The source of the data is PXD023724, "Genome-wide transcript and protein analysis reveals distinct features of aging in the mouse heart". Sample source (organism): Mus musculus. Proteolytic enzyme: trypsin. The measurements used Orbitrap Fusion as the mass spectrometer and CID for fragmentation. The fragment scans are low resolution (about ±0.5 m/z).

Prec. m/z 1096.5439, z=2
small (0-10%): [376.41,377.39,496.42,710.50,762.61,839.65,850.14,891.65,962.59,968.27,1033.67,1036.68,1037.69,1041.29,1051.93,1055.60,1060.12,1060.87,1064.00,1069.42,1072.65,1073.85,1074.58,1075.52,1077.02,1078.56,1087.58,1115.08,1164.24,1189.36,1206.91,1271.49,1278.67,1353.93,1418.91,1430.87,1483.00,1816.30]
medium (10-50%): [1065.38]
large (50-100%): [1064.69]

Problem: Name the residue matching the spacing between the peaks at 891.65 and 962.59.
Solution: Here the gap is 70.94, a match for alanine (A) with its residue mass of 71.04.

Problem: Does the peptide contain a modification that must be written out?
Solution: Yes, a TMT 6/10/11-plex tag on the N-terminus, oxidation on M5 and a TMT 6/10/11-plex tag on K13.

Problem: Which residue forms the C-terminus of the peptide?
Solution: It is lysine (K).

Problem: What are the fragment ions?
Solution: 376.41 y1; 377.39 b1; 496.42 a2; 710.50 b3; 762.61 y4; 839.65 b4; 891.65 y5; 962.59 y6; 1087.58 p-H2O++; 1430.87 b9

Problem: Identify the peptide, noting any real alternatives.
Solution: (+229.16)-FFWEM(+15.99)DEAESWIK(+229.16)
Certainty: 99%
Close rivals: n/a

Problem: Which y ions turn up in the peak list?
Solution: y1, y4, y5 and y6.

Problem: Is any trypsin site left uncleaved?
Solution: No, none.